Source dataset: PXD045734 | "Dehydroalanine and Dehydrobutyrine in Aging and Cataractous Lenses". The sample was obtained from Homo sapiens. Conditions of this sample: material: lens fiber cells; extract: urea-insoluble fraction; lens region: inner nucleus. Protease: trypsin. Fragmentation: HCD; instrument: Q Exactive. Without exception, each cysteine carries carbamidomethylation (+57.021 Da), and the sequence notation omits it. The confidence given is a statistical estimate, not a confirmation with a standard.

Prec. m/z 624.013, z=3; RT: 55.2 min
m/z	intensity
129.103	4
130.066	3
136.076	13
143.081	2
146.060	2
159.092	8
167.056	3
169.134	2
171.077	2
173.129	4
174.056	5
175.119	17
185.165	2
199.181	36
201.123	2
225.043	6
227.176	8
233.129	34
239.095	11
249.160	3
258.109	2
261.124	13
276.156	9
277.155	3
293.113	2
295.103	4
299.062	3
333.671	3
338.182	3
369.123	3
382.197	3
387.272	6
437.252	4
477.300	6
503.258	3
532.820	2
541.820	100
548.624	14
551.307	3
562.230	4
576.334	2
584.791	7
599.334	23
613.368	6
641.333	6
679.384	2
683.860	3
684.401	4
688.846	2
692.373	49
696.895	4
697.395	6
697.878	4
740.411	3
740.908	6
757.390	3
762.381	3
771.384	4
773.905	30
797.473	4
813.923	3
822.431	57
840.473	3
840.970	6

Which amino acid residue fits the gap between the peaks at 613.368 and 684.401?
Here the gap is 71.033, a match for alanine (A) with its residue mass of 71.037.

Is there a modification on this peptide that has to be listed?
Yes. Mods: deamidation on N6.

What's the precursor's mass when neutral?
(m/z − 1.00728) × 3 = 1869.017 Da.

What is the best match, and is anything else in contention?
LLPYWN(deam)ERIAPEVLR [secure]

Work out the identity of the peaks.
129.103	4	unknown
130.066	3	unknown
136.076	13	immonium Y
143.081	2	unknown
146.060	2	unknown
159.092	8	immonium W
167.056	3	unknown
169.134	2	unknown
171.077	2	unknown
173.129	4	unknown
174.056	5	unknown
175.119	17	y1
185.165	2	unknown
199.181	36	a2
201.123	2	unknown
225.043	6	unknown
227.176	8	b2
233.129	34	internal-PY-CO
239.095	11	unknown
249.160	3	unknown
258.109	2	unknown
261.124	13	internal-PY
276.156	9	unknown
277.155	3	unknown
293.113	2	unknown
295.103	4	unknown
299.062	3	unknown
333.671	3	unknown
338.182	3	unknown
369.123	3	unknown
382.197	3	unknown
387.272	6	y3
437.252	4	unknown
477.300	6	y8++
503.258	3	unknown
532.820	2	y9-H2O++
541.820	100	y9++
548.624	14	y13+++
551.307	3	unknown
562.230	4	internal-PYWN(deam)
576.334	2	unknown
584.791	7	unknown
599.334	23	y10++
613.368	6	y5
641.333	6	unknown
679.384	2	unknown
683.860	3	y11-NH3++
684.401	4	y6
688.846	2	unknown
692.373	49	y11++
696.895	4	unknown
697.395	6	unknown
697.878	4	unknown
740.411	3	unknown
740.908	6	unknown
757.390	3	unknown
762.381	3	unknown
771.384	4	unknown
773.905	30	y12++
797.473	4	unknown
813.923	3	y13-NH3++
822.431	57	y13++
840.473	3	unknown
840.970	6	unknown